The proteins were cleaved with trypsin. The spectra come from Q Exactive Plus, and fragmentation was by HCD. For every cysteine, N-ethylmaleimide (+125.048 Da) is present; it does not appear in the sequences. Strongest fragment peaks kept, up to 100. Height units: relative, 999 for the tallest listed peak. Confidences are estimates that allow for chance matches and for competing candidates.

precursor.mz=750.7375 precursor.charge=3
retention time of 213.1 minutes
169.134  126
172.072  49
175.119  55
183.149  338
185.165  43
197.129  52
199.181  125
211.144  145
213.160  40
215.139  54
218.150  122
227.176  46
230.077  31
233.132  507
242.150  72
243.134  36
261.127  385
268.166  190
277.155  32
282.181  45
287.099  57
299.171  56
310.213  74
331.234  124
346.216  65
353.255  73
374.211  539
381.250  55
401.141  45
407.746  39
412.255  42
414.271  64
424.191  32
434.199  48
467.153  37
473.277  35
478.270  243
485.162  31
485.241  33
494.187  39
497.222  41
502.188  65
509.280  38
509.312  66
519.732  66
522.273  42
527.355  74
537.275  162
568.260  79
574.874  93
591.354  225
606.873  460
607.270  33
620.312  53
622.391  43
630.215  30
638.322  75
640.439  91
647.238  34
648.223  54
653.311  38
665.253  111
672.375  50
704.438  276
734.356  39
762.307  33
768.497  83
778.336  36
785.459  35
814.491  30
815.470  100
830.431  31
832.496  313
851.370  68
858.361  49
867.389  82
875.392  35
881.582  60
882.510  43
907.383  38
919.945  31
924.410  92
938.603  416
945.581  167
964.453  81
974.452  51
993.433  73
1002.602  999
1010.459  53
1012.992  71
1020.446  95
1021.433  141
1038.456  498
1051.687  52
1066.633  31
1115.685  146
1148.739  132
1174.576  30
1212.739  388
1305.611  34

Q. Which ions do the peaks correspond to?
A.
1002.60	y9
374.21	b3
233.13	a2
1038.46	b9
606.87	y11++
938.60	y9-CH4SO
1212.74	y11
261.13	b2
183.15	int(PL-CO)
832.50	y7
704.44	y6
478.27	y4
591.35	y5
268.17	int(PLG)
945.58	y8
537.28	b4
1115.69	y10
211.14	int(PL)
1021.43	b9-NH3
1148.74	y11-CH4SO
199.18	int(II-CO)
331.23	y3
218.15	y2
815.47	y7-NH3
1020.45	b9-H2O
574.87	y11-CH4SO++
924.41	b8
640.44	y6-CH4SO
768.50	y7-CH4SO
867.39	b7
638.32	b5
527.36	y5-CH4SO
310.21	b3-CH4SO
242.15	int(LQ)
509.31	int(PLGLQ)
346.22	a3
414.27	y4-CH4SO
881.58	y8-CH4SO
287.10	int(NDG)
299.17	int(GLQ)
381.25	int(PLGL)
1010.46	a9
620.31	b5-H2O
197.13	b2-CH4SO
1051.69	y10-CH4SO
974.45	b9-CH4SO
172.07	int(GN)
227.18	int(II)
401.14	int(NDGN)
622.39	int(PLGLQL)
412.26	int(LGLQ)
494.19	int(YTND)
734.36	b6-H2O
907.38	b8-NH3
509.28	a4
473.28	b4-CH4SO
1305.61	b12
277.16	int(IY)
230.08	int(ND)

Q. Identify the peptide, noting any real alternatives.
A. M(ox)IIYTNDGNPLGLQLLM(ox)LAK - firm

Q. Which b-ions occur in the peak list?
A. b2, b3, b4, b5, b7, b8, b9 and b12.